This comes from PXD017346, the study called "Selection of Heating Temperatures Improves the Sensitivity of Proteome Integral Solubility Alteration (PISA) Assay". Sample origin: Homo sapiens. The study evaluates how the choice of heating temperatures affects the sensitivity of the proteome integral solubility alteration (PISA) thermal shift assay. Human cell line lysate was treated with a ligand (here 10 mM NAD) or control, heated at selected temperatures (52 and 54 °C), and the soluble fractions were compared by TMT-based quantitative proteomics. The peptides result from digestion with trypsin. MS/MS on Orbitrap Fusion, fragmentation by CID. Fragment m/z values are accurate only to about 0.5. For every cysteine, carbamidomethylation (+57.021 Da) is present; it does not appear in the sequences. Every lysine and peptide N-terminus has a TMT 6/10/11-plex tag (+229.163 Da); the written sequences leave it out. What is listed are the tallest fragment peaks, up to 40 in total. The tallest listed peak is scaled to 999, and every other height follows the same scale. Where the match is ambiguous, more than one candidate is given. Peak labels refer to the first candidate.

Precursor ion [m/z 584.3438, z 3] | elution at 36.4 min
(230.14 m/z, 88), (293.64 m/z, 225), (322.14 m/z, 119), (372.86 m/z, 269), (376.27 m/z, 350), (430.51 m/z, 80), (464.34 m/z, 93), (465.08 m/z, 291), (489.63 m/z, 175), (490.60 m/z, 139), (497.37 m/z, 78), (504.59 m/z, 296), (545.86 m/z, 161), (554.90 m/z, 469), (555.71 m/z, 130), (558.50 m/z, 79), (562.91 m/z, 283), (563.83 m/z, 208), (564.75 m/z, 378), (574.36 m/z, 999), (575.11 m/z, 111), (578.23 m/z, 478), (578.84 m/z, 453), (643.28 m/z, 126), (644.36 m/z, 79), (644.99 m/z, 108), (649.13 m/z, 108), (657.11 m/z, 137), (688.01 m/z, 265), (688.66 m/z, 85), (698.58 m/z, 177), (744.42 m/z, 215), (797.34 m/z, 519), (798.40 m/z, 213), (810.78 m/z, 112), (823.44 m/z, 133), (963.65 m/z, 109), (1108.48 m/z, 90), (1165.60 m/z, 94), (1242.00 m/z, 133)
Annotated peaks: b9-H2O++ 574.36 | p-H2O+++ 578.23 | b8++ 554.90 | y1 376.27 | b7++ 504.59 | y5++ 372.86 | y3++ or b3++ 293.64 | y5 744.42 | b8-H2O++ 545.86 | y4 643.28 | y4++ 322.14 | b9 1165.60 | b8 1108.48 | b11++ 688.66
Proposed sequence: IIEAM(+15.99)GFTGPLK
Reliability: 0.90
Elemental formula: C75[13C]8H137N15[15N]2O21S; Matched intensity: 46%; Bonds covered: 4 of 11; From protein: Ubiquinol-cytochrome c reductase complex assembly factor 1 (UQCC1, Q9NVA1); Location: 96-107; Order taken from the database: I1-F7, P10-L11